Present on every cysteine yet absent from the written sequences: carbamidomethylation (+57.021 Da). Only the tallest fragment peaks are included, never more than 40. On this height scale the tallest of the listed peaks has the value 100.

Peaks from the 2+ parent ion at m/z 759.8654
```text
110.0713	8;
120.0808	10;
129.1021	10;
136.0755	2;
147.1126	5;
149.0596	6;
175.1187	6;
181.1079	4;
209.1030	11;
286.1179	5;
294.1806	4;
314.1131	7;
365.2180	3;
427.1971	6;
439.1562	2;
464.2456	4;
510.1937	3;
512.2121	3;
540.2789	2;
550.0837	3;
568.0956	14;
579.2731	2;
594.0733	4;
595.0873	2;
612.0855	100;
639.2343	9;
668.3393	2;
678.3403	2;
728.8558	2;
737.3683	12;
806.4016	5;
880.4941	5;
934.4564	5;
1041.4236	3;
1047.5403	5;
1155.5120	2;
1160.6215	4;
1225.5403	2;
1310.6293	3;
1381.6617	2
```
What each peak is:
- y1, 147.1126
- y2, 294.1806
- y3, 365.2180
- y8, 880.4941
- y12, 1310.6293
- y13, 1381.6617
- b2, 209.1030
- b4, 439.1562
- b5, 510.1937
- b6, 639.2343
- b10, 1041.4236
- b12, 1225.5403
- y1-H2O, 129.1021
- b10-H2O 2+, 512.2121
- a2, 181.1079
- imm. H, 110.0713
- imm. F, 120.0808
Assignment: HADDAEPFSALAFK, probability 0.99
PTMs: none; Formula: C69H99N17O22; Calculated monoisotopic mass: 1517.7151 Da; Error: +0.8 ppm; Intensity explained: 30%; Bonds covered: 9 of 13; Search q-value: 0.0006; Precursor neutral mass: 1517.716 Da

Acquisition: Proteolysis: trypsin. MS/MS acquired on Q Exactive HF.